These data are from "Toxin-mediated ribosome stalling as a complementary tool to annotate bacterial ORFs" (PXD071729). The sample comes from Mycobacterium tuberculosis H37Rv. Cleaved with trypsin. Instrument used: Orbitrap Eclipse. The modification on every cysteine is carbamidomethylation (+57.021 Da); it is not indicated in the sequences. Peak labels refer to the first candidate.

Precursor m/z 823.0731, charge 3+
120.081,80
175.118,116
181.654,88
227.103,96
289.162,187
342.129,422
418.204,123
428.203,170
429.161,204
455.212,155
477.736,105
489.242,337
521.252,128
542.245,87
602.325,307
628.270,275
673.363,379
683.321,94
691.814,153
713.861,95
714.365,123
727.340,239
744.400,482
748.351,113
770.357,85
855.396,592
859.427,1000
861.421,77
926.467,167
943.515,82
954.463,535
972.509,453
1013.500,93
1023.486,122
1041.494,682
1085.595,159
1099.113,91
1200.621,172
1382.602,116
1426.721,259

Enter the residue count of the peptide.
Residues: 23.

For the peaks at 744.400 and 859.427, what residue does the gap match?
The peaks are 115.027 apart, matching aspartate (D) with residue mass 115.027.

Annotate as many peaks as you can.
y1 (175.118), y2 (289.162), y3 (418.204), y4 (489.242), y5 (602.325), y6 (673.363), y7 (744.400), y8 (859.427), y9 (972.509), y10 (1085.595), y11 (1200.621), y13 (1426.721), y13^2+ (713.861), b6 (628.270), b7 (727.340), b8 (855.396), b8^2+ (428.203), b9 (954.463), b9^2+ (477.736), b10 (1041.494), b10^2+ (521.252), b13^2+ (691.814), b14^2+ (748.351), b10-H2O (1023.486), a9 (926.467), a10 (1013.500), internal-PE (227.103), internal-PED (342.129), internal-SPED (429.161), internal-PEDL (455.212), internal-PEDLID (683.321), y13^2+ isotope (714.365)

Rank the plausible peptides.
RPSGDDVQVSPEDLIDAALAENR
How sure: near certain, 99%

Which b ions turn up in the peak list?
b6, b7, b8, b9, b10, b13 and b14.

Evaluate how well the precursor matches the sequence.
The expected m/z is 823.0735, making the error -0.5 ppm.

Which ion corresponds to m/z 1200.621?
The identity of the m/z 1200.621 peak is y11: the last 11 residues (DLIDAALAENR), charge 1+.

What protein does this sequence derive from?
Probable restriction system protein Mrr (mrr, I6Y9K2), residues 127 to 149.